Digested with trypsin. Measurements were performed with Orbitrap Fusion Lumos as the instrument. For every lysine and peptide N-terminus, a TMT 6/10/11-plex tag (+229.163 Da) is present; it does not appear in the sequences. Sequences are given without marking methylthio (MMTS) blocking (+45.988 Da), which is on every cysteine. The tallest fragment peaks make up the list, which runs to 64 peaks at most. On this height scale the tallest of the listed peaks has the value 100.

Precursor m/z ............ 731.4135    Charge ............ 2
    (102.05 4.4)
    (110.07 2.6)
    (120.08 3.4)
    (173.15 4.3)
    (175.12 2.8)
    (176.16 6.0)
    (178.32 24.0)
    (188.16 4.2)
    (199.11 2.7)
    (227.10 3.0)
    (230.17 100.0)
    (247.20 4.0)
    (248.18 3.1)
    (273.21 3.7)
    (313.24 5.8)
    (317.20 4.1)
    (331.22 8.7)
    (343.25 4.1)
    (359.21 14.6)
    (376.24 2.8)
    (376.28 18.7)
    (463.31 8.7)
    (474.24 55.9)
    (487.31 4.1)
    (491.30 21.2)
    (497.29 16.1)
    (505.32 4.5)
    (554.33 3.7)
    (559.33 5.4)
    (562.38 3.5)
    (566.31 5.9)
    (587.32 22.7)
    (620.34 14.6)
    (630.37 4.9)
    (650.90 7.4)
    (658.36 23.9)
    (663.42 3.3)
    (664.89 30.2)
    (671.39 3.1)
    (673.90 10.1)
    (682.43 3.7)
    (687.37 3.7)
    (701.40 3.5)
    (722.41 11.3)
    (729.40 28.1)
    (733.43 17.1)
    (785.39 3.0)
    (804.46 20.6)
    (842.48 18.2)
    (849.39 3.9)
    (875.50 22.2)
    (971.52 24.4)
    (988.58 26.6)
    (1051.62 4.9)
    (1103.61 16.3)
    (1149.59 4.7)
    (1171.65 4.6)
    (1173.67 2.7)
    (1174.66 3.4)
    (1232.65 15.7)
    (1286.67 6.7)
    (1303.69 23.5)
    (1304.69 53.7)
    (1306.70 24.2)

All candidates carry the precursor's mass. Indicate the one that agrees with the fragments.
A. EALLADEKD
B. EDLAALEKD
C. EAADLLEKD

B

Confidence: confident, 99%
Fragment annotation:
* 102.05 = Imm-E
* 230.17 = cleaved tag
* 331.22 = a1
* 359.21 = b1
* 474.24 = b2
* 487.31 = int EK
* 491.30 = y2
* 559.33 = a3
* 587.32 = b3
* 620.34 = y3
* 630.37 = a4
* 658.36 = b4
* 664.89 = b8^2
* 701.40 = a5
* 722.41 = p-H2O^2
* 729.40 = b5
* 733.43 = y4
* 804.46 = y5
* 842.48 = b6
* 875.50 = y6
* 971.52 = b7
* 988.58 = y7
* 1103.61 = y8